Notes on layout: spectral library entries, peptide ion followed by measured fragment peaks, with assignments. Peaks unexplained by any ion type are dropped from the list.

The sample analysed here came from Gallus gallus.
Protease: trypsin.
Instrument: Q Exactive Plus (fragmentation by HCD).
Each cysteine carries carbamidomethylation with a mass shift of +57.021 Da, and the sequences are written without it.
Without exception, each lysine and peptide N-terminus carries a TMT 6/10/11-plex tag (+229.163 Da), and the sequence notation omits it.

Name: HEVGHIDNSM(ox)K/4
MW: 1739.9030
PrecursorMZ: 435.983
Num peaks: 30
102.055 16 imm E
110.071 68 imm H
184.118 10 b1++
230.171 100 intact tag
248.640 8 b2++
294.155 4 int(VGH)
326.683 5 b4++
339.234 7 a1
339.848 13 b7+++
366.180 4 int(HID)
367.229 31 b1
376.275 87 y1
386.209 4 b5-H2O++
395.214 54 b5++
423.201 9 int(EVGH)
451.754 7 b6++
459.312 16 y2-CH4SO
468.273 4 a2
496.272 33 b2
509.270 33 b7++
523.315 7 y2
546.343 4 y3-CH4SO
566.292 16 b8++
595.340 20 b3
600.800 8 b9-H2O++
601.294 6 b9-NH3++
609.805 4 b9++
652.361 36 b4
761.421 4 a5
789.421 12 b5
ID confidence: very strong